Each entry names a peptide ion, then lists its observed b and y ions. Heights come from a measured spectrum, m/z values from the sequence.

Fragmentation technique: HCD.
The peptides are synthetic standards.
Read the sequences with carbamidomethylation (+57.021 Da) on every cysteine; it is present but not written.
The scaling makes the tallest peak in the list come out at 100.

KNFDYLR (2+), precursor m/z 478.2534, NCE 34
175.119 59 [y1+],
243.145 6 [b2+],
253.124 2 [b4++],
288.203 9 [y2+],
451.266 56 [y3+],
505.241 5 [b4+],
566.293 26 [y4+],
713.362 44 [y5+],
827.405 100 [y6+]

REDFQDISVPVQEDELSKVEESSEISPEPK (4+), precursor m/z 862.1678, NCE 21
244.166 14 [y2+],
338.656 1 [b5++],
396.170 8 [b6++],
443.729 1 [y8++],
452.712 14 [b7++],
470.261 15 [y4+],
496.228 18 [b8++],
545.762 5 [b9++],
548.246 3 [b4+],
557.293 23 [y5+],
594.288 4 [b10++],
670.377 16 [y6+],
676.305 7 [b5+],
729.870 3 [y13++],
739.034 1 [b19+++],
772.373 3 [b13++],
773.386 4 [y14++],
782.048 3 [b20+++],
786.052 86 [y21+++],
791.332 23 [b6+],
799.420 9 [y7+],
819.074 7 [y22+++],
825.062 3 [b21+++],
829.928 3 [y15++],
848.085 3 [y23+++],
886.452 8 [y8+],
894.449 3 [y16++],
904.416 9 [b7+],
950.950 1 [b16++],
951.963 7 [y17++],
991.448 15 [b8+],
992.803 3 [b26+++],
994.466 3 [b17++],
1016.484 7 [y18++],
1058.513 3 [b18++],
1080.513 9 [y19++],
1090.516 50 [b9+],
1102.526 4 [y10+],
1108.047 4 [b19++],
1130.047 3 [y20++],
1172.569 5 [b20++],
1178.574 100 [y21++],
1228.108 4 [y22++],
1231.569 4 [y11+],
1237.090 3 [b21++],
1271.624 11 [y23++],
1280.606 1 [b22++],
1388.643 4 [b24++]

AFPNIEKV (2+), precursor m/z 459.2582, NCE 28
118.086 15 [y1+],
219.113 15 [b2+],
246.181 8 [y2+],
350.205 100 [y6++],
375.224 7 [y3+],
423.740 4 [y7++],
488.308 9 [y4+],
602.351 13 [y5+],
699.404 84 [y6+]

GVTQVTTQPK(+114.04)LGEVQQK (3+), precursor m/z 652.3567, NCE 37
138.089 2 [y2++],
147.113 19 [y1+],
157.097 52 [b2+],
202.119 11 [y3++],
258.145 56 [b3+],
275.171 34 [y2+],
386.203 48 [b4+],
403.230 18 [y3+],
485.272 13 [b5+],
502.298 33 [y4+],
522.296 4 [y8++],
570.822 100 [y9++],
586.320 2 [b6+],
631.341 11 [y5+],
687.367 1 [b7+],
688.362 92 [y6+],
735.899 1 [y12++],
785.433 3 [y13++],
801.446 66 [y7+],
849.463 5 [y14++],
1043.584 13 [y8+],
1140.637 87 [y9+],
1268.696 2 [y10+],
1369.743 4 [y11+],
1470.791 2 [y12+]

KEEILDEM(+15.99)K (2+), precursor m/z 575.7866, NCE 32
147.113 50 [y1+],
258.145 37 [b2+],
294.148 100 [y2+],
387.187 30 [b3+],
423.191 53 [y3+],
500.271 33 [b4+],
538.218 67 [y4+],
613.356 33 [b5+],
651.302 80 [y5+],
728.383 63 [b6+],
764.386 47 [y6+],
857.425 50 [b7+],
893.428 90 [y7+],
1004.461 30 [b8+],
1022.471 100 [y8+]